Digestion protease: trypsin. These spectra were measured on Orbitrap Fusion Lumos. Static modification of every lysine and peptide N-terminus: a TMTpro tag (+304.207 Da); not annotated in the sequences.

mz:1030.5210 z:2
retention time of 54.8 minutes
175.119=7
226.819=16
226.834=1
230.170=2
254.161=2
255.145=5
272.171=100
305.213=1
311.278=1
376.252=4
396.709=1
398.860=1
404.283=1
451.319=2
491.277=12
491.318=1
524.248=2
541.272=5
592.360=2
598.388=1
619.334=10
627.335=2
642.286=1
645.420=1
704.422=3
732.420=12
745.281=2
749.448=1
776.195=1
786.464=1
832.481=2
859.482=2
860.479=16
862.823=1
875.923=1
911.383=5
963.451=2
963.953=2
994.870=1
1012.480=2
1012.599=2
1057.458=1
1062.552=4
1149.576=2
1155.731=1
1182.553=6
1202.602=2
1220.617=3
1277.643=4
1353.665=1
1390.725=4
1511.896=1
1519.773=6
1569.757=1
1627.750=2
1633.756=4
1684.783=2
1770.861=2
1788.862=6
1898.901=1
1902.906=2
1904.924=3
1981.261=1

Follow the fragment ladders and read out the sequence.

Charge 2+ and m/z 1030.5210 put the neutral mass of the precursor at 2059.027 Da.

y ions, from the C-terminus, starting at water plus a proton (19.018):
y1 175.119: +156.101 = R
y2 272.171: +97.052 = P
y? 541.272: +269.101 = an unassigned stretch
y? 1569.757: +1028.485 = an unassigned stretch
y? 1684.783: +115.026 = D
From the end of the y ladder to the whole peptide (MH+): 375.25 = A with the terminal +304.21

Reading the b ions from the N-terminus, with a proton (1.007) as the start:
b1 376.252: +375.245 = A with the terminal +304.21
b2 491.277: +115.025 = D
b3 619.334: +128.057 = Q
b4 732.420: +113.086 = L/I
b5 860.479: +128.059 = Q
b? 1062.552: +202.073 = a gap that fits A + M, or C + V, or D + S (order open)
b? 1149.576: +87.024 = S
b? 1220.617: +71.041 = A
b? 1277.643: +57.026 = G
b? 1390.725: +113.082 = L/I
b? 1519.773: +129.048 = E
b? 1788.862: +269.089 = an unassigned stretch
Subtract the last b ion from the whole peptide (MH+, less water): 253.16 = a gap that fits P + R (order open)

That gives ADQLQ[202.073]SAGLE[269.089]PR; these steps do not settle the rest. Leu and Ile weigh the same, so both are written L.

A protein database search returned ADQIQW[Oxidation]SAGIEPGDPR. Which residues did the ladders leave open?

W[Oxidation] accounts for the 202.073 gap (calc. 202.074).
PGD accounts for the 269.089 gap (calc. 269.101).
Peptide mass: 2059.030 Da (calculated).

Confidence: probable, 90%
What each peak is:
ion	m/z
y1	175.12
y2-H2O	254.16
y2-NH3	255.15
y2	272.17
whole tag	305.21
b1	376.25
b2	491.28
y5-NH3	524.25
y5	541.27
b3	619.33
a4	704.42
b4	732.42
a5	832.48
b5	860.48
b6	1062.55
b7	1149.58
y11-H2O	1182.55
b8-H2O	1202.60
b8	1220.62
b9	1277.64
b10	1390.73
b11	1519.77
y14	1569.76
y15	1684.78
b14-H2O	1770.86
b14	1788.86